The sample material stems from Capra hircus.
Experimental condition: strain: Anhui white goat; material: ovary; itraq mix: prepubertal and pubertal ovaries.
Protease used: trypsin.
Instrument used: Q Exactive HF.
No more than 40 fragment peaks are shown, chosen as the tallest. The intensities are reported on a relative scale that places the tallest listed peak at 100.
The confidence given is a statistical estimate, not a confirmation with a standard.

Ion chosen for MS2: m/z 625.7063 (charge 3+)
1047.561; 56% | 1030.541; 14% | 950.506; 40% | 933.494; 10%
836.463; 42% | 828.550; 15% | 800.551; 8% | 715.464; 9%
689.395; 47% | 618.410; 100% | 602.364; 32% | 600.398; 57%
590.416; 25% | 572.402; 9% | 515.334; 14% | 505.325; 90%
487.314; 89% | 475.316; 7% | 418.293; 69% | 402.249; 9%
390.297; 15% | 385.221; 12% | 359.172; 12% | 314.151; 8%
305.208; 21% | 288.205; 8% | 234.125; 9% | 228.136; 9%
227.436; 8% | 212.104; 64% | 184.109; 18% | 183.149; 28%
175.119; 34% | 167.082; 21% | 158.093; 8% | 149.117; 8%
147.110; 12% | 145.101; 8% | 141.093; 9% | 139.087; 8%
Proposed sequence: (+304.21)-ISLPLPNFSSLNLR, 99%
Mods: an iTRAQ 8-plex tag on the N-terminus | Formula: C79[13C]7H143N22[15N]O23 | Precursor mass error: +2.0 ppm | Bond coverage: 13 of 13 | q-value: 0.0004 | Protein match: Vimentin (VIM, A0A8C2RX05) | Residues: 511-524 | Protein's organism: Capra hircus | Stretches of unproven order: none
Peak identities:
ion	m/z
y1-NH3	158.09
y1	175.12
int(PN-CO)	184.11
int(PN)	212.10
int(LN)	228.14
y2	288.21
int(PNF)	359.17
y3-NH3	385.22
a1	390.30
y3	402.25
b1	418.29
b2-H2O	487.31
b2	505.33
y4	515.33
a3	590.42
b3-H2O	600.40
y5	602.36
b3	618.41
y6	689.40
b4	715.46
a5	800.55
b5	828.55
y7	836.46
y8-NH3	933.49
y8	950.51
y9-NH3	1030.54
y9	1047.56